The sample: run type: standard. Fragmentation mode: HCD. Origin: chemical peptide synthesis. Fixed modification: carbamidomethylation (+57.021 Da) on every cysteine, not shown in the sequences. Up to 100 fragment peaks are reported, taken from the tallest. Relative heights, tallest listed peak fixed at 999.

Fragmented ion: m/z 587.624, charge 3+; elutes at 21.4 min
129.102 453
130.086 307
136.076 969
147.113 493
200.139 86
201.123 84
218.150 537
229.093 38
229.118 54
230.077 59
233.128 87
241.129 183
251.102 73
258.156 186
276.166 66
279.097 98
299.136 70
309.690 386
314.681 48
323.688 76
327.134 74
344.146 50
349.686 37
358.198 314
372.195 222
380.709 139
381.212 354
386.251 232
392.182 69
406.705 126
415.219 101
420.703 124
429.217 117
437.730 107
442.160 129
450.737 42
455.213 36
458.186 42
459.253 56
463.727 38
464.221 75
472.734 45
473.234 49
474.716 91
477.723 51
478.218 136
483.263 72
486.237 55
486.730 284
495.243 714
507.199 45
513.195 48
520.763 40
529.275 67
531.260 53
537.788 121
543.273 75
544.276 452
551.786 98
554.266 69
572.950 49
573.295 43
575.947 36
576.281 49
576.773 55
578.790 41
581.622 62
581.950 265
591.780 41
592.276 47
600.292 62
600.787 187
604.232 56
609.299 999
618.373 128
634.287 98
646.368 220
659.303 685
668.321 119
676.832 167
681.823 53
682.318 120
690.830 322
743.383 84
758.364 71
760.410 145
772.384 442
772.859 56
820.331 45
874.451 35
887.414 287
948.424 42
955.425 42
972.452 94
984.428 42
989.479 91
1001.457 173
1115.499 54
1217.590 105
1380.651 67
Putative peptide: TRKPYNNDIDYYAK
Match confidence: 0.99
Modified residues: none
Theoretical neutral mass: 1759.8529 Da
Backbone bonds with an ion: 11 of 13
Residues whose order the peaks leave open: T1-R2, P4-Y5
Fragment ions:
mz,ion
129.10,y1-H2O
130.09,y1-NH3
136.08,immonium Y
147.11,y1
200.14,y2-H2O
201.12,y2-NH3
218.15,y2
229.09,internal-NN
229.12,internal-DI
230.08,internal-ND
241.13,b2-NH3
251.10,internal-DY-CO
258.16,b2
279.10,internal-DY
314.68,b5-H2O 2+
323.69,b5 2+
327.13,internal-YY
344.15,internal-DID
372.20,b6-NH3 2+
380.71,b6 2+
381.21,y3
386.25,b3
392.18,internal-IDY
429.22,b7-NH3 2+
437.73,b7 2+
442.16,internal-DYY
458.19,internal-NDID
486.24,b8-H2O 2+
486.73,b8-NH3 2+
495.24,b8 2+
513.20,internal-DYYA
543.27,b9-NH3 2+
544.28,y4
551.79,b9 2+
581.62,p-H2O 3+
581.95,p-NH3 3+
600.29,b10-H2O 2+
600.79,b10-NH3 2+
604.23,internal-PYNND
609.30,b10 2+
618.37,a5
646.37,b5
659.30,y5
681.82,b11-H2O 2+
682.32,b11-NH3 2+
690.83,b11 2+
743.38,b6-NH3
760.41,b6
772.38,y6
874.45,b7
887.41,y7
972.45,b8-NH3
984.43,y8-NH3
989.48,b8
1001.46,y8
1115.50,y9
1217.59,b10
1380.65,b11